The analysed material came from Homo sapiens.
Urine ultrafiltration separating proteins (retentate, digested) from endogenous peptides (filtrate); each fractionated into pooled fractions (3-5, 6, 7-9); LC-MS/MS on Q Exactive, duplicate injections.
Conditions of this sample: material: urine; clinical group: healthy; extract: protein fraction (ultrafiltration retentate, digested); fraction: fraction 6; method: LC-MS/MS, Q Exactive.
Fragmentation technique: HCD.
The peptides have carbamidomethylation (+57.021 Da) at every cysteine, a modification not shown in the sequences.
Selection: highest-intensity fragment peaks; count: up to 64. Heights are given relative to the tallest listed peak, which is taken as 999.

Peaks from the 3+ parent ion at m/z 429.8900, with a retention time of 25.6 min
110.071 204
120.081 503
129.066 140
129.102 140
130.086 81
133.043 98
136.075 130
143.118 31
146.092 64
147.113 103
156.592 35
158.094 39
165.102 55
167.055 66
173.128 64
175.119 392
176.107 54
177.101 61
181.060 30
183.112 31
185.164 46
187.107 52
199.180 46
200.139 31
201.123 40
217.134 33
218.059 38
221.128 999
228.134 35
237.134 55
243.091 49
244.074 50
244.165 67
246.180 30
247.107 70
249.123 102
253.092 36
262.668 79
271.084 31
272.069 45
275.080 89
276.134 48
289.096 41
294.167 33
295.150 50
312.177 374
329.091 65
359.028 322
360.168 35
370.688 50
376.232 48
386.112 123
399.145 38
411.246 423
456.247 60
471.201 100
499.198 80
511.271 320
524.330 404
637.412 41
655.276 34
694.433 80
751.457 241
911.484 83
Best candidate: TFQCGGILVHR (good, 90%)
Molecular formula: C56H90N18O15S
Calculated monoisotopic mass: 1286.6554 Da
Backbone bonds with an ion: 9 of 10
Protein match: Kallikrein-1 (KLK1, P06870)
Position in protein: 47-57
Residues the ladder does not order: T1-F2
Peak annotations:
ion	m/z
y1 +R	175.119
y2 +H	312.177
y2 2+	156.592
y3 +V	411.246
y4 +L	524.330
y4 2+	262.668
y5 +I	637.412
y6 +G	694.433
y7 +G	751.457
y7 2+	376.232
y8 +C	911.484
y8 2+	456.247
b2 +TF	249.123
y1-NH3	158.094
y2-H2O	294.167
y2-NH3	295.150
a2	221.128
int CG	218.059
int GGI	228.134
int VH	237.134
int CGG	275.080
int FQ	276.134
int QC	289.096
imm H	110.071
imm F	120.081
imm C(cam)	133.043